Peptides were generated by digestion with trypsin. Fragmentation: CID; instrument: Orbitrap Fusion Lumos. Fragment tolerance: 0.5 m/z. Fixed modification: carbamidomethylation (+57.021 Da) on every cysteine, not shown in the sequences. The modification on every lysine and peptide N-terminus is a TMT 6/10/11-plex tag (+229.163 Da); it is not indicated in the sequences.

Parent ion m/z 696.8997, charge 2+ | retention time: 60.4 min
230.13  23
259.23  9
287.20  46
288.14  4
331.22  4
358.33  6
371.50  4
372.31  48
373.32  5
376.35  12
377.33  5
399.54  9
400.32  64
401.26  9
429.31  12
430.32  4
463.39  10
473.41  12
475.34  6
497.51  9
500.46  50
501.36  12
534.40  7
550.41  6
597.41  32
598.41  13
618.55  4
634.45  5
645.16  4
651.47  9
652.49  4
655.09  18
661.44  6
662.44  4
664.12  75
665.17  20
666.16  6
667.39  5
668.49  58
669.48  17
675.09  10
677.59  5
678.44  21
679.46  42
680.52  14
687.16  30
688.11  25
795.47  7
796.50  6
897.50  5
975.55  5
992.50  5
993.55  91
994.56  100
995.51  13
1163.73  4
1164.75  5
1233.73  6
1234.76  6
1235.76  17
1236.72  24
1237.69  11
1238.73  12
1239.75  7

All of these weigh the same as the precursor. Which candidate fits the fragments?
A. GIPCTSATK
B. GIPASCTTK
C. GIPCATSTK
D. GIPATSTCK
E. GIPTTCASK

E, GIPTTCASK.

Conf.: near certain, 99%
Annotation:
- 259.23: a1
- 287.20: b1
- 358.33: y1-H2O
- 372.31: a2
- 376.35: y1
- 400.32: b2
- 401.26: b2 13C
- 463.39: y2
- 497.51: b3 or y7(2+)
- 534.40: y3
- 795.47: y5
- 975.55: y7-H2O
- 993.55: y7